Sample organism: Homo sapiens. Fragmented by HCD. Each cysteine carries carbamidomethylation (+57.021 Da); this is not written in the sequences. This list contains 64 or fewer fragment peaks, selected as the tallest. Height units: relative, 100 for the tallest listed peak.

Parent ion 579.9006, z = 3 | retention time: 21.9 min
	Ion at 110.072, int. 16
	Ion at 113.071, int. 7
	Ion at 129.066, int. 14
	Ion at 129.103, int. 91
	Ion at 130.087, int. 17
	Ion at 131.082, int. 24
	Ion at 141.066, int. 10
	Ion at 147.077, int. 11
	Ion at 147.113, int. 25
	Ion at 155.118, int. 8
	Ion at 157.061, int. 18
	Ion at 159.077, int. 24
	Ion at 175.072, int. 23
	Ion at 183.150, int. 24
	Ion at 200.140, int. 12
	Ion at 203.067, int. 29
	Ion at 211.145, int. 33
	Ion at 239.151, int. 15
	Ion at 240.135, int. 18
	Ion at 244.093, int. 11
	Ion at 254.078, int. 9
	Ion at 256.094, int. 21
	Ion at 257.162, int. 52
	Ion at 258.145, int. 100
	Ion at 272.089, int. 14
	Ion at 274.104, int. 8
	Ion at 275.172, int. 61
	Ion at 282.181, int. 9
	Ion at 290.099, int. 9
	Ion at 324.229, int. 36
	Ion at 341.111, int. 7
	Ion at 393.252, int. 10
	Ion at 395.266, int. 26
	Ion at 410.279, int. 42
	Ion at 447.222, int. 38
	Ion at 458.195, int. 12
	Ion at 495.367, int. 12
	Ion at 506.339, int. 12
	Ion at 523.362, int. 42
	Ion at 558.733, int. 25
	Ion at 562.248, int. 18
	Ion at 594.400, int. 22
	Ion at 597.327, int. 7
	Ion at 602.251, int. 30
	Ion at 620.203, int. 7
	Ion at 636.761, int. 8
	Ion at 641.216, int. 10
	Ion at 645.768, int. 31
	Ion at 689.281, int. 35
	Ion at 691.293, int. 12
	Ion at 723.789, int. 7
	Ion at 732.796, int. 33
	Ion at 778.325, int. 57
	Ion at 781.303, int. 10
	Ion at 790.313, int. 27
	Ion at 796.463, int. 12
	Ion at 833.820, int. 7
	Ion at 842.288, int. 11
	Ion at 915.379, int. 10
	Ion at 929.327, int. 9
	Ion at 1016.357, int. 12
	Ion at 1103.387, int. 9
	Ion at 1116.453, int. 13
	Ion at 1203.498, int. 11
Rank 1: ASDSSSSGGSHSEDGDQK
Chance of being right: 0.99
Alternatives: nothing close
PTMs: none | Chemical formula: C64H100N22O35 | Theoretical neutral mass: 1736.6721 Da | Protein match: Serine/threonine-protein phosphatase 6 regulatory subunit 2 (PPP6R2, O75170) | Taxon: Homo sapiens | Neutral mass: 1736.680 Da | Order not shown by the fragments: G8-S10, G15-D16
Peak identities: {"110.07": "imm H", "129.10": "y1-H2O", "130.09": "y1-NH3", "131.08": "a2", "141.07": "b2-H2O", "147.08": "internal SS-CO", "147.11": "y1", "157.06": "internal SS-H2O", "159.08": "b2", "175.07": "internal SS", "203.07": "internal SD", "244.09": "internal DQ", "256.09": "b3-H2O", "257.16": "y2-H2O", "258.15": "y2-NH3", "272.09": "internal SDS-H2O", "274.10": "b3", "275.17": "y2", "290.10": "internal SDS", "447.22": "y4", "458.20": "y8++", "558.73": "y11++", "562.25": "y5", "602.25": "y12++", "636.76": "y13-H2O++", "645.77": "y13++", "689.28": "y14++", "691.29": "y6", "723.79": "y15-H2O++", "732.80": "y15++", "778.33": "y7", "781.30": "y16-H2O++", "790.31": "y16++", "833.82": "y17++", "915.38": "y8", "1116.45": "y11", "1203.50": "y12"}